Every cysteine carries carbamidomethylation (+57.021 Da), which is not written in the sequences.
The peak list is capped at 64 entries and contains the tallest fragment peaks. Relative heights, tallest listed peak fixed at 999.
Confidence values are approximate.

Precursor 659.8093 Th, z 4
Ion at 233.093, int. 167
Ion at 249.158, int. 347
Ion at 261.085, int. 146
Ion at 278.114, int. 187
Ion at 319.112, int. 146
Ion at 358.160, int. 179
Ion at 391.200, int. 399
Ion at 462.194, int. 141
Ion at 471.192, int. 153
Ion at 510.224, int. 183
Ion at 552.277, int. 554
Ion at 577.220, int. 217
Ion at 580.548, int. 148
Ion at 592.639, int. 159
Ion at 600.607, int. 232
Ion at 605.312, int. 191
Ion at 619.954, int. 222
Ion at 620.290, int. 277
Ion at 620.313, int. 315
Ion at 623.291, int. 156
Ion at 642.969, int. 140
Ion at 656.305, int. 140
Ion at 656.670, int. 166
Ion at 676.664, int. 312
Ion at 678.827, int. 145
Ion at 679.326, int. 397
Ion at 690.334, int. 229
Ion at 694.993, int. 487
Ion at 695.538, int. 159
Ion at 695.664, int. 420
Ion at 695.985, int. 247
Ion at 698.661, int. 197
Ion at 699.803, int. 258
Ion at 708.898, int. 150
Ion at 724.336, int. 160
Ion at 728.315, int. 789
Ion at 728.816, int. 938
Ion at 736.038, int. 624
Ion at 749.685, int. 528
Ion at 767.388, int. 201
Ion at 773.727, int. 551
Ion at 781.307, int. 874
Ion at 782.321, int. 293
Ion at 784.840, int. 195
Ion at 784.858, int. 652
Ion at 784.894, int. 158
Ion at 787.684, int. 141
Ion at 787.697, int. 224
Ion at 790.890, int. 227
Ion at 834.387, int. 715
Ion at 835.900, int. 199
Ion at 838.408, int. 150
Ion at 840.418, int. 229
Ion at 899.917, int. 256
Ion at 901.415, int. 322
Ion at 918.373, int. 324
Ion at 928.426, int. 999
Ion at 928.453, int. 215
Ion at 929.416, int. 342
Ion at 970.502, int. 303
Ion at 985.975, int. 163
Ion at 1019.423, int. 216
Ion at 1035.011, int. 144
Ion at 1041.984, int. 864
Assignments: 462.194 y4 | 577.220 y5 +D | 781.307 y7 +GF | 918.373 y8 +H | 1019.423 y9 +T | 699.803 y12^2 +HEI | 728.315 y13^2 +G | 784.858 y14^2 +I | 834.387 y15^2 +V | 899.917 y16^2 +M | 928.426 y17^2 +G | 1041.984 y20^2 +GGI | 694.993 y20^3 | 391.200 b3 +YLN | 838.408 b8 | 928.453 b17^2 | 249.158 a2 | 278.114 int. YGG | 728.816 y13^2+i
Sequences that fit:
#1 YLNYGGIGMVIGHEITHGFDDDGR (very strong)
Mods: none
Formula: C116H170N32O37S
Monoisotopic mass: 2635.2125 Da
Error: -1.7 ppm
Intensity explained: 45%
Order not fixed by the main ion series: Y1-N3, G5-I7, H13-I15, G18-F19, D21-R24

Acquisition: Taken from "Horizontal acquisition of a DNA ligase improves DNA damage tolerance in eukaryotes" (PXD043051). Origin (species): Adineta vaga. Experimental condition: material: whole animal soluble protein extract. The proteins were cleaved with trypsin. Spectra from timsTOF Pro.